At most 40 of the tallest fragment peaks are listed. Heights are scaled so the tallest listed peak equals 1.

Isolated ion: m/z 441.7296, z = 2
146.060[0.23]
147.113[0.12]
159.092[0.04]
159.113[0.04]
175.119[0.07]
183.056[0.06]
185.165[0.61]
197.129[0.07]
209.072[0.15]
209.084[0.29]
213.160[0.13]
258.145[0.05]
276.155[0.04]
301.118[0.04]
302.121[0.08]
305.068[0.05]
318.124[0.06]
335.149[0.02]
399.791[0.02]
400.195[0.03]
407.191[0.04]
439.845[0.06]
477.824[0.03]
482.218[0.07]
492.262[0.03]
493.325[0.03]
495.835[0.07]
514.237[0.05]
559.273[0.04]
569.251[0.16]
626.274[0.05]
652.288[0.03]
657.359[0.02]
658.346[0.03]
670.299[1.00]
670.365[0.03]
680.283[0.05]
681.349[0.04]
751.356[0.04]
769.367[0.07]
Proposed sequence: LVTSFC(cam)R 0.99
Mods: carbamidomethylation on C6 | Elemental formula: C38H63N11O11S | Share of listed intensity explained: 55% | Bond coverage: 6 of 6 | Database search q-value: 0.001 | Protein: WAP, Kazal, immunoglobulin, Kunitz and NTR domain-containing protein 2 (Wfikkn2, Q7TQN3) | Position in protein: 449-455 | Protein's organism: Mus musculus | Measured neutral mass: 881.445 Da | Order taken from the database: none
Annotation:
  175.119 y1
  185.165 a2
  213.160 b2
  318.124 y2-NH3
  335.149 y2
  482.218 y3
  569.251 y4
  652.288 y5-H2O
  670.299 y5
  751.356 y6-H2O
  769.367 y6

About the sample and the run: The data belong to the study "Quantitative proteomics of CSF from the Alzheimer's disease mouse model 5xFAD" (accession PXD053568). Taxonomy: Mus musculus. Experimental condition: material: cerebrospinal fluid. The protein sample was treated with trypsin for digestion. MS/MS on Q Exactive HF, fragmentation by HCD.